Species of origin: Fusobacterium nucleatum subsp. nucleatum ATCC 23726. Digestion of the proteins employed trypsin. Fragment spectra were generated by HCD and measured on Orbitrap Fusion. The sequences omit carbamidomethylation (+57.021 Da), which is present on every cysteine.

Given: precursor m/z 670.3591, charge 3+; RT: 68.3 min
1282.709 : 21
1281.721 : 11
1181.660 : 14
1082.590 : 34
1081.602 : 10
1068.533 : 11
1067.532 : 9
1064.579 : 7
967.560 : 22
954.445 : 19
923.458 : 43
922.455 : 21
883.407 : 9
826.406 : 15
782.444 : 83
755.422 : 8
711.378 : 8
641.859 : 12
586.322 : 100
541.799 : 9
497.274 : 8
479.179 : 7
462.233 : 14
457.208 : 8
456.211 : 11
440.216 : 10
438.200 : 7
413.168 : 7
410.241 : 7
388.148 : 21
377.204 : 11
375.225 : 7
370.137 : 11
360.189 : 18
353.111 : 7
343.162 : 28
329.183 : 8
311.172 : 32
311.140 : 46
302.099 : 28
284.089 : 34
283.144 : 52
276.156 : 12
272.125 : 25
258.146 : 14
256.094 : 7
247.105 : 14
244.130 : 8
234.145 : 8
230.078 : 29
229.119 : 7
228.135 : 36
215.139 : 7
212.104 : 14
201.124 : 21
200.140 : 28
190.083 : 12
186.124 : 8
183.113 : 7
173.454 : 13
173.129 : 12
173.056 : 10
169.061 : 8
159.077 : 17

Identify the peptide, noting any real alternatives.
GTNDINITVNGKPVPNVEK 0.99

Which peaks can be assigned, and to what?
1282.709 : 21 unknown
1281.721 : 11 y12
1181.660 : 14 unknown
1082.590 : 34 unknown
1081.602 : 10 y10
1068.533 : 11 unknown
1067.532 : 9 unknown
1064.579 : 7 y10-NH3
967.560 : 22 y9
954.445 : 19 unknown
923.458 : 43 unknown
922.455 : 21 unknown
883.407 : 9 unknown
826.406 : 15 unknown
782.444 : 83 y7
755.422 : 8 unknown
711.378 : 8 unknown
641.859 : 12 unknown
586.322 : 100 y5
541.799 : 9 unknown
497.274 : 8 unknown
479.179 : 7 unknown
462.233 : 14 unknown
457.208 : 8 int NDIN
456.211 : 11 unknown
440.216 : 10 int PNVE
438.200 : 7 unknown
413.168 : 7 unknown
410.241 : 7 int VPNV
388.148 : 21 b4
377.204 : 11 unknown
375.225 : 7 y3
370.137 : 11 b4-H2O
360.189 : 18 unknown
353.111 : 7 unknown
343.162 : 28 int NDI
329.183 : 8 int NIT
311.172 : 32 int VPN
311.140 : 46 unknown
302.099 : 28 unknown
284.089 : 34 unknown
283.144 : 52 unknown
276.156 : 12 y2
272.125 : 25 unknown
258.146 : 14 y2-H2O
256.094 : 7 b3-NH3
247.105 : 14 unknown
244.130 : 8 unknown
234.145 : 8 unknown
230.078 : 29 unknown
229.119 : 7 unknown
228.135 : 36 unknown
215.139 : 7 unknown
212.104 : 14 unknown
201.124 : 21 unknown
200.140 : 28 unknown
190.083 : 12 unknown
186.124 : 8 unknown
183.113 : 7 unknown
173.454 : 13 unknown
173.129 : 12 unknown
173.056 : 10 unknown
169.061 : 8 unknown
159.077 : 17 b2

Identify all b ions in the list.
b2 and b4.

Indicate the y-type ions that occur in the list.
y2, y3, y5, y7, y9, y10 and y12.

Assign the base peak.
The ion at m/z 586.322 is y5, corresponding to the last 5 residues (PNVEK), charge 1+.

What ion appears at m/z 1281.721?
It is y12 at m/z 1281.721: the last 12 residues (TVNGKPVPNVEK), charge 1+.